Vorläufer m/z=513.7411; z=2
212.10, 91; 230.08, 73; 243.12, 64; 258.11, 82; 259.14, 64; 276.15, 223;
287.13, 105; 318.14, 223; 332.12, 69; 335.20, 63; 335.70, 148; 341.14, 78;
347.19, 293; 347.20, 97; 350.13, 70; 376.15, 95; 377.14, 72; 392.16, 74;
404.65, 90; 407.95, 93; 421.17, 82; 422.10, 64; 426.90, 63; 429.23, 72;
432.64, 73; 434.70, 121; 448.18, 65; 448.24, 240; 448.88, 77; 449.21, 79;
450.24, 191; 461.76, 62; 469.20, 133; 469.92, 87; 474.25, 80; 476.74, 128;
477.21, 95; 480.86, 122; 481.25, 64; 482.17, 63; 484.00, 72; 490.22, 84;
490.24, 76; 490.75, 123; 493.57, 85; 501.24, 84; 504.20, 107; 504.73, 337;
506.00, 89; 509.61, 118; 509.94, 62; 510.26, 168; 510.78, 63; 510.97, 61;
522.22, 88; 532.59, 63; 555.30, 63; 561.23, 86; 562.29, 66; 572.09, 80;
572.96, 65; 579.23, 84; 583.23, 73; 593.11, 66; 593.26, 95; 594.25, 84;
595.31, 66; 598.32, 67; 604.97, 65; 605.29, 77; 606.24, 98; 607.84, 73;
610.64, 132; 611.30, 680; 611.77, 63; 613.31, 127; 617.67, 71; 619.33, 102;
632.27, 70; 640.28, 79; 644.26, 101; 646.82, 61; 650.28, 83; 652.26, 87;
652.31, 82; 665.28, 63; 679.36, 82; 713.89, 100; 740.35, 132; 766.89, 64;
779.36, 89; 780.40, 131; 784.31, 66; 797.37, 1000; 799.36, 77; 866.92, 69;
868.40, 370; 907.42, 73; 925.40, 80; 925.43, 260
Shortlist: {"TGAGEYTAEK": "99%"}
Monoisotopic mass: 1025.4666 Da
Precursor mass error: +1.1 ppm
Share of listed intensity explained: 39%
Cleavages seen: 8 of 9
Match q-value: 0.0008
From protein: Embryonic protein DC-8-like (LOC101509550, A0A1S2YPX2)
Species: Cicer arietinum
Precursor neutral mass: 1025.468 Da
Cleavage: one end was not made by the enzyme
Residues the ladder does not order: E9-K10
Identified fragments: 797.37 y7; 611.30 y5; 868.40 y8; 504.73 precursor-H2O^2; 347.19 y3; 925.43 y9; 448.24 y4; 276.15 y2; 740.35 y6; 434.70 y8^2; 287.13 b4; 212.10 b3-H2O; 779.36 y7-H2O; 561.23 b6-H2O; 579.23 b6; 421.17 internal AGEY; 258.11 internal AGE; 907.42 y9-H2O; 350.13 internal GEY; 332.12 internal GEY-H2O

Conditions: Data acquired on timsTOF Pro.